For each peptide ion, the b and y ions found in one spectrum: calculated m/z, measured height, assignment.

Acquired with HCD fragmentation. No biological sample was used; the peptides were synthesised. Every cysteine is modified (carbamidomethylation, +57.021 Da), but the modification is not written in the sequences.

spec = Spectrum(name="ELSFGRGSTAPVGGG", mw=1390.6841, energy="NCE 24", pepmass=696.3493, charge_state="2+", moz=[133.061, 190.082, 243.134, 386.203, 457.241, 503.751, 534.256, 552.278, 575.286, 601.812, 630.323, 658.833, 690.357, 834.410, 915.464, 935.458, 1006.495, 1062.533, 1149.565, 1202.616], y=[4, 21, 8, 100, 12, 13, 3, 36, 5, 27, 19, 19, 6, 4, 13, 8, 98, 4, 14, 24], label=["y2", "y3", "b2", "y5", "y6", "b10(2+)", "b5", "b11(2+)", "y13(2+)", "b12(2+)", "b13(2+)", "b14(2+)", "b6", "b8", "y11", "b9", "b10", "y12", "y13", "b12"])

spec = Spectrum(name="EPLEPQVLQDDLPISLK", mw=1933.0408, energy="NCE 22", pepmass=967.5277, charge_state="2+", moz=[147.113, 347.229, 469.229, 557.366, 670.450, 733.417, 793.409, 797.938, 854.480, 900.504, 1028.562, 1141.646, 1240.715, 1465.826], y=[3, 17, 31, 34, 7, 100, 7, 7, 3, 7, 14, 21, 7, 31], label=["y1", "y3", "b4", "y5", "y6", "y13(2+)", "b7", "y14(2+)", "y15(2+)", "y8", "y9", "y10", "y11", "y13"])

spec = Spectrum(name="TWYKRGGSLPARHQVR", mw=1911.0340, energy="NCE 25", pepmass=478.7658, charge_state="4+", moz=[175.119, 288.134, 432.252, 445.257, 458.586, 487.955, 542.310, 589.331, 604.336], y=[2, 10, 2, 3, 1, 10, 100, 2, 12], label=["y1", "b2", "y7(2+)", "y12(3+)", "b12(3+)", "y13(3+)", "y14(3+)", "y11(2+)", "y15(3+)"])

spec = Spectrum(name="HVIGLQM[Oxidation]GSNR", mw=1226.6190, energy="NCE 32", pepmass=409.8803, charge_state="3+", moz=[175.119, 237.135, 260.666, 289.162, 290.629, 350.219, 376.194, 407.240, 433.215, 520.324, 580.251, 648.383, 708.309], y=[15, 35, 2, 6, 2, 8, 13, 74, 100, 43, 27, 15, 2], label=["y1", "b2", "b5(2+)", "y2", "y5(2+)", "b3", "y3", "b4", "y4", "b5", "y5", "b6", "y6"])

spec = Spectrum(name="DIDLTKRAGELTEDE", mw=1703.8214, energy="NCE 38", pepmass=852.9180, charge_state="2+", moz=[148.060, 229.118, 263.087, 344.145, 392.130, 457.229, 493.178, 550.291, 558.277, 606.833, 681.349, 721.878, 738.862, 779.391, 795.404, 842.473, 913.510, 970.532, 1019.464, 1099.574, 1147.559, 1212.658, 1248.607, 1313.706, 1361.691, 1442.749, 1476.718], y=[28, 84, 43, 100, 3, 5, 3, 8, 5, 2, 1, 2, 2, 5, 1, 8, 2, 6, 9, 26, 11, 5, 18, 2, 5, 3, 10], label=["y1", "b2", "y2", "b3", "y3", "b4", "y4", "b10(2+)", "b5", "b11(2+)", "y12(2+)", "b13(2+)", "y13(2+)", "b14(2+)", "y14(2+)", "b7", "b8", "b9", "y9", "b10", "y10", "b11", "y11", "b12", "y12", "b13", "y13"])

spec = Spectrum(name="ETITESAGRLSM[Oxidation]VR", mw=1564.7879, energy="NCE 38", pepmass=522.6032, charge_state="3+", moz=[175.119, 231.098, 274.187, 417.734, 453.253, 496.769, 508.255, 561.290, 611.814, 621.339, 668.356, 718.880], y=[25, 26, 4, 5, 11, 54, 5, 46, 100, 7, 25, 4], label=["y1", "b2", "y2", "y7(2+)", "y8(2+)", "y9(2+)", "y4", "y10(2+)", "y11(2+)", "y5", "y12(2+)", "y13(2+)"])

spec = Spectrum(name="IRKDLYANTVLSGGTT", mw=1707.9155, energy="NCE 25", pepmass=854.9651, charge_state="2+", moz=[120.066, 221.113, 422.188, 513.314, 535.272, 538.298, 587.833, 626.398, 644.375, 687.891, 716.401, 735.388, 744.912, 789.462, 795.436, 860.499, 974.542, 1075.589, 1174.658, 1287.742, 1374.774, 1431.795], y=[7, 15, 44, 13, 46, 14, 35, 17, 42, 42, 29, 29, 48, 24, 100, 23, 19, 14, 92, 79, 19, 8], label=["y1", "y2", "y5", "b4", "y6", "b9(2+)", "b10(2+)", "b5", "b11(2+)", "b12(2+)", "b13(2+)", "y8", "b14(2+)", "b6", "b15(2+)", "b7", "b8", "b9", "b10", "b11", "b12", "b13"])

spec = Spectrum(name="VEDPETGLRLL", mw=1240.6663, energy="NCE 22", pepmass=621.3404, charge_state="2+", moz=[132.102, 229.118, 245.186, 344.145, 401.287, 449.771, 499.251, 507.285, 555.793, 570.241, 571.393, 571.806, 671.288, 672.440, 801.483, 841.394, 898.536, 997.495, 1013.563, 1142.605], y=[8, 68, 16, 59, 23, 67, 4, 80, 17, 7, 22, 10, 10, 23, 7, 13, 100, 16, 90, 9], label=["y1", "b2", "y2", "b3", "y3", "y8(2+)", "b9(2+)", "y9(2+)", "b10(2+)", "b5", "y5", "y10(2+)", "b6", "y6", "y7", "b8", "y8", "b9", "y9", "y10"])

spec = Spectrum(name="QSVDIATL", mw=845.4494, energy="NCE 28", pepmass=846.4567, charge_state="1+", moz=[216.098, 233.150, 304.187, 315.166, 430.193, 543.277, 614.314, 715.362], y=[18, 9, 10, 21, 100, 43, 23, 20], label=["b2", "y2", "y3", "b3", "b4", "b5", "b6", "b7"])

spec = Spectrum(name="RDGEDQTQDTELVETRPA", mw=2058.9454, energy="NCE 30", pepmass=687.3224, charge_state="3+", moz=[187.108, 272.135, 329.157, 336.687, 343.209, 351.146, 393.229, 401.670, 444.257, 458.199, 465.699, 523.213, 573.226, 573.299, 573.737, 638.258, 672.367, 694.800, 701.285, 785.452, 802.333, 914.494, 930.391, 937.430, 1015.542, 1045.418, 1130.569, 1146.466, 1275.508, 1388.592], y=[34, 3, 2, 4, 16, 3, 2, 10, 52, 10, 3, 10, 14, 94, 24, 16, 100, 6, 39, 57, 23, 22, 18, 27, 12, 17, 16, 6, 26, 7], label=["y2", "b2", "b3", "y6(2+)", "y3", "b6(2+)", "y7(2+)", "b7(2+)", "y4", "b4", "b8(2+)", "b9(2+)", "b5", "y5", "b10(2+)", "b11(2+)", "y6", "b12(2+)", "b6", "y7", "b7", "y8", "b8", "b16(2+)", "y9", "b9", "y10", "b10", "b11", "b12"])

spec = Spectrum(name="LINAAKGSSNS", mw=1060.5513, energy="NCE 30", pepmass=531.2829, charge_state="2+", moz=[106.050, 220.093, 227.175, 307.125, 341.218, 412.255, 418.199, 451.178, 474.741, 483.293, 579.273, 650.310, 721.348, 755.441, 835.390, 842.473, 948.474, 956.516], y=[5, 3, 38, 1, 13, 4, 2, 1, 1, 2, 13, 22, 19, 2, 100, 3, 7, 1], label=["y1", "y2", "b2", "y3", "b3", "b4", "y9(2+)", "y5", "y10(2+)", "b5", "y6", "y7", "y8", "b8", "y9", "b9", "y10", "b10"])